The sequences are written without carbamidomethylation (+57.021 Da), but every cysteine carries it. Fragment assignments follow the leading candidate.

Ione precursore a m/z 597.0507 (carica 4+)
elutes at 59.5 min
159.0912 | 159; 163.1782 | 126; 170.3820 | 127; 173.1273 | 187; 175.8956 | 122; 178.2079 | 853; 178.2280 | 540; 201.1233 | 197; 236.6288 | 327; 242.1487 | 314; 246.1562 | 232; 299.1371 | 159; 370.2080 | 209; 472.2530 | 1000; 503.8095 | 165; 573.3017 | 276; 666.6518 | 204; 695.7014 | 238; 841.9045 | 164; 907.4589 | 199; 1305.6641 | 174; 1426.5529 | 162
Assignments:
- 246.1562: y2
- 472.2530: y4
- 236.6288: y4++
- 573.3017: y5
- 242.1487: b2
- 370.2080: b3
- 841.9045: b13-NH3++
- 173.1273: int. SL-CO
- 201.1233: int. SL
- 159.0912: imm. W
Candidate: IQQIEK(+114.04)DRGEWDSLTPEAR
Estimated confidence: 90%
PTMs: a diglycine remnant of ubiquitin on K6
Formula: C101H161N31O36
Monoisotopic mass: 2384.1721 Da
Mass error: +0.7 ppm
Protein match: Ubiquitin conjugation factor E4 A (UBE4A, Q14139)
Location: 811-829
Protein's organism: Homo sapiens
Residues the ladder does not order: I1-Q2, I4-L14, P16-E17, A18-R19

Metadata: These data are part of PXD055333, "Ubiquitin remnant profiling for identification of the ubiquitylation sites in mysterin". Taxon: Homo sapiens. Sample conditions: strain: HEK293T; material: cells; genotype: mysterin ATPase mutant (K2426A/K2775A) overexpression; extract: K-ε-GG ubiquitin remnant peptide enrichment. Digested with trypsin. Fragmentation was carried out by HCD, with Orbitrap Fusion Lumos as the instrument.